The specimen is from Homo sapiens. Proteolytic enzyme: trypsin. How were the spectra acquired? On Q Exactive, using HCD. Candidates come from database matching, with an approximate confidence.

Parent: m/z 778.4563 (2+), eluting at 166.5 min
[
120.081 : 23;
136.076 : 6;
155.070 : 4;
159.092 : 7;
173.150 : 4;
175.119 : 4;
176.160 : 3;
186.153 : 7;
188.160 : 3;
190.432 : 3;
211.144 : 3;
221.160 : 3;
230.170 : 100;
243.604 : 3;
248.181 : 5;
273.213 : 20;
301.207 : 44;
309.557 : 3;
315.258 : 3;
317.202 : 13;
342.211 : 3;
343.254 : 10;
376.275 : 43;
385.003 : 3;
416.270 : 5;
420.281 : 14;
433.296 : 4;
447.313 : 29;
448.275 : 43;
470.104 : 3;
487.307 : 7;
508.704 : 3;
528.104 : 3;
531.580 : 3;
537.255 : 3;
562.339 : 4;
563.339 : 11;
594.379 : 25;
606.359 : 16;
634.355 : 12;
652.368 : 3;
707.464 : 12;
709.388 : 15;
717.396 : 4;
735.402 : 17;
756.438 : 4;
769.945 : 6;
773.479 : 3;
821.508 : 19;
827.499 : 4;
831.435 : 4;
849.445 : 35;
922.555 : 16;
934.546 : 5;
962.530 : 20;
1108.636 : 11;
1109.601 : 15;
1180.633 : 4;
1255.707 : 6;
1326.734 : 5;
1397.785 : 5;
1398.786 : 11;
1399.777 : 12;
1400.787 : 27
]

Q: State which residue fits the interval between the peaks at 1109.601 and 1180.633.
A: The match is alanine (A): gap 71.032, residue mass 71.037.

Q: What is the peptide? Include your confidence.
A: [+229.1629]-AFWTNLFAK[+229.1629] (99%)

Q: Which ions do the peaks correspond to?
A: {"y1 +K[+229.1629]": 376.275, "y2 +A": 447.313, "y3 +F": 594.379, "y4 +L": 707.464, "y5 +N": 821.508, "y6 +T": 922.555, "y7 +W": 1108.636, "y8 +F": 1255.707, "b1 +[+229.1629]-A": 301.207, "b2 +F": 448.275, "b3 +W": 634.355, "b4 +T": 735.402, "b5 +N": 849.445, "b6 +L": 962.530, "b7 +F": 1109.601, "b8 +A": 1180.633, "b4-H2O": 717.396, "b5-H2O": 831.435, "a1": 273.213, "a2": 420.281, "a3": 606.359, "prec-NH3++": 769.945, "immonium F": 120.081, "immonium W": 159.092, "whole tag": 230.170}

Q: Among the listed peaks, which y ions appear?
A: y1, y2, y3, y4, y5, y6, y7 and y8.